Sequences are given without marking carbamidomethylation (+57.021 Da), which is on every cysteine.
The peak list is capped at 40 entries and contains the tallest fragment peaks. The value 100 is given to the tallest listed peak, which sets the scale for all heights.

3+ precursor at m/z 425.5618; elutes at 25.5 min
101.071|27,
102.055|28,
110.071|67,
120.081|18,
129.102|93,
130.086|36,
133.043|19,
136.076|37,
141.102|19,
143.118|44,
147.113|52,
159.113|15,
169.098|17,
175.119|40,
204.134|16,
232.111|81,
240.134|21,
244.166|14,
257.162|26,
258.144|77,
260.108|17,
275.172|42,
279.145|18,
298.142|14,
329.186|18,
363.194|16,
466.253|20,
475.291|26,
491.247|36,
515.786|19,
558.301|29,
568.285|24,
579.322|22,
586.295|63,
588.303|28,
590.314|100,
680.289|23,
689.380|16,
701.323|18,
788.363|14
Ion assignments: imm Q at 101.071, imm E at 102.055, y1-H2O at 129.102, y1-NH3 at 130.086, y1 at 147.113, y2-H2O at 257.162, y2-NH3 at 258.144, y2 at 275.172, y4 at 475.291, a5 at 558.301, b5-H2O at 568.285, b5 at 586.295, y10++ at 588.303, y5 at 590.314, y6 at 689.380
Hits:
1) VNRESVN(+0.98)SIQK (0.99)
Modified residues: deamidation on N7; Calculated mass: 1273.6626 Da; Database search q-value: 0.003; Protein match: Carnitine O-acetyltransferase (Crat, P47934); Observed mass: 1273.664 Da

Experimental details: Sample species: Mus musculus. Proteins were cut into peptides with trypsin. MS/MS on Orbitrap Exploris 480, fragmentation by HCD.